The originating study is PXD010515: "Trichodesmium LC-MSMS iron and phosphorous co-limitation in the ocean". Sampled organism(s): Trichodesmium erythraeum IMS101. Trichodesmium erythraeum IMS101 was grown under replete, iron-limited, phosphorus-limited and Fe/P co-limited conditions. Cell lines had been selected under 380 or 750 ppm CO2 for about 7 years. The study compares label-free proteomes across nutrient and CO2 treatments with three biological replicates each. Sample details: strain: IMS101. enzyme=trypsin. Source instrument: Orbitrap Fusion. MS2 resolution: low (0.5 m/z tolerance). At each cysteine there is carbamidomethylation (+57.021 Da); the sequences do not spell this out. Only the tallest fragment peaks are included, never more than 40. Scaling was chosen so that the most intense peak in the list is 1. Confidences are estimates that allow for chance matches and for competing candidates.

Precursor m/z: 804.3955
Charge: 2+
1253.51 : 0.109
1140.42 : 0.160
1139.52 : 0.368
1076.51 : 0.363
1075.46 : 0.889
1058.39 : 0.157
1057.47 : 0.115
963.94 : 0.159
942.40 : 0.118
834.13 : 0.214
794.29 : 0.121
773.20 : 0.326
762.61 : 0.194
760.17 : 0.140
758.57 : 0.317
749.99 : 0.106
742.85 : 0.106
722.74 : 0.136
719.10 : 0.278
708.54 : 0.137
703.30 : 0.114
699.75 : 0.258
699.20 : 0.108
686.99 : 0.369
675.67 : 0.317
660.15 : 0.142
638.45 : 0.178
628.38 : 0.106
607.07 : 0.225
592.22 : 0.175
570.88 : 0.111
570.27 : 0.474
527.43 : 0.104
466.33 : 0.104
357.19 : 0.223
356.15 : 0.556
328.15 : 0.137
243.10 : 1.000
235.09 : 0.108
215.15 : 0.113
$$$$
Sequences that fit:
#1 LEIIPTM[+15.9949]DSQSETK (fairly high, 90%)
Modified residues: oxidation on M7
Chemical formula: C67H114N16O27S
Bond coverage: 5 of 13
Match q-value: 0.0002
Protein: Aldehyde decarbonylase (Tery_2280, Q112R8)
Species: Trichodesmium erythraeum
Stretches of unproven order: L1-E2, P5-M7, D8-S9, Q10-K14
Annotated peaks:
215.15,a2
243.10,b2
328.15,a3
356.15,b3
570.27,y10²⁺
592.22,y5
794.29,y7
1139.52,y10
1140.42,y10+i